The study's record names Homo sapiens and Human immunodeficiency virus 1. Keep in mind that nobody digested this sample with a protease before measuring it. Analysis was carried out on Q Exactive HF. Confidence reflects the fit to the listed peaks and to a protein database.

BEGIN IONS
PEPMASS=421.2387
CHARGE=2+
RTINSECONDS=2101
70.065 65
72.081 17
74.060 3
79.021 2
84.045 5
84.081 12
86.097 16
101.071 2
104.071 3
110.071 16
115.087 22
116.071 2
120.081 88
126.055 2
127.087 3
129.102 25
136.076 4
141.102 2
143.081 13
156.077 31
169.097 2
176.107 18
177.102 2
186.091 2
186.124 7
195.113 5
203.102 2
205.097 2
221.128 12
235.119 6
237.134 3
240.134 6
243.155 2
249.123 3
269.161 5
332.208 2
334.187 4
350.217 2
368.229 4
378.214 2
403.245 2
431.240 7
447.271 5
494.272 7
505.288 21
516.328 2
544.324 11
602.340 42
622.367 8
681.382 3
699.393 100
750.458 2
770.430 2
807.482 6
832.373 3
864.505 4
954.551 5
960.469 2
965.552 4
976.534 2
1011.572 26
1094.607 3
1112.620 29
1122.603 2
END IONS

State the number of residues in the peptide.
8 amino acid residues.

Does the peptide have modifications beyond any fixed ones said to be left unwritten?
No, none.

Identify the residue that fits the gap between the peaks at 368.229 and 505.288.
Delta = 137.059; match: histidine (H) (residue mass 137.059).

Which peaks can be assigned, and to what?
{"156.08": "y1", "269.16": "y2", "368.23": "y3", "505.29": "y4", "602.34": "y5", "699.39": "y6", "770.43": "y7", "143.08": "b2", "240.13": "b3", "350.22": "y3-18", "115.09": "a2", "141.10": "AP-28 internal", "169.10": "AP internal", "195.11": "PP internal", "235.12": "PH internal", "237.13": "HV internal", "334.19": "PHV internal", "431.24": "PPHV internal", "447.27": "PHVI internal", "544.32": "PPHVI internal", "70.07": "P immonium", "72.08": "V immonium", "86.10": "L/I immonium", "110.07": "H immonium"}

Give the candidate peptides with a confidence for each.
AAPPHVIH (confidence 99%)

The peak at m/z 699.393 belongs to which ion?
m/z 699.393 is assigned as y6, that is, the last 6 residues (PPHVIH), charge 1+.

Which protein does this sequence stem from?
Myelin-associated neurite-outgrowth inhibitor (FAM168B, A1KXE4, Homo sapiens), residues 110 to 117.